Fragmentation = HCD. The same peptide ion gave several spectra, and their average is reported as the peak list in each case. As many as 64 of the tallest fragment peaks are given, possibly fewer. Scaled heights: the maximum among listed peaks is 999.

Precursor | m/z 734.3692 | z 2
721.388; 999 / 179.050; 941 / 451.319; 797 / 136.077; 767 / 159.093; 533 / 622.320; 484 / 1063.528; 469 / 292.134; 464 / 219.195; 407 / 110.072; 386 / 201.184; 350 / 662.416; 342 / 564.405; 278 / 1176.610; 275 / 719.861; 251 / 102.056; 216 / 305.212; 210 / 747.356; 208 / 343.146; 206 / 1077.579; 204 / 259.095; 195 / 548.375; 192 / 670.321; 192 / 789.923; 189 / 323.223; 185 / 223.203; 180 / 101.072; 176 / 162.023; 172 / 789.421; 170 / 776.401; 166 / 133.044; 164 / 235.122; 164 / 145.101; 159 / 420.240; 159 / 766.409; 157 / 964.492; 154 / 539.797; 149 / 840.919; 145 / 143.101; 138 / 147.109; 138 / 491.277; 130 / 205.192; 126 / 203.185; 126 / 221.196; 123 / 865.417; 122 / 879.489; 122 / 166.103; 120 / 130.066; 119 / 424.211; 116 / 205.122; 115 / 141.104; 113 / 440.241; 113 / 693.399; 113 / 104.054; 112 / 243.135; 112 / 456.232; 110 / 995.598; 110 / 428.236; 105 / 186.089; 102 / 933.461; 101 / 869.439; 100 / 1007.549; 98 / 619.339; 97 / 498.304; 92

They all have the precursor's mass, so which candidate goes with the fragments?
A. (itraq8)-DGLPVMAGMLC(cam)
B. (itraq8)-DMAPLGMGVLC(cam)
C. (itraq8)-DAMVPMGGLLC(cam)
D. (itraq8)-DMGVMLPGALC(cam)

Choice C, (itraq8)-DAMVPMGGLLC(cam).

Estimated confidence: high, 99%
Annotated peaks: 179.05 y1 +C(cam); 292.13 y2 +L; 747.36 y7; 420.24 b1 +(itraq8)-D; 491.28 b2 +A; 622.32 b3 +M; 721.39 b4 +V; 1063.53 b8; 1176.61 b9 +L; 693.40 a4; 343.15 int PMGG; 456.23 int PMGGL; 104.05 immonium M; 133.04 immonium C(cam); 305.21 intact tag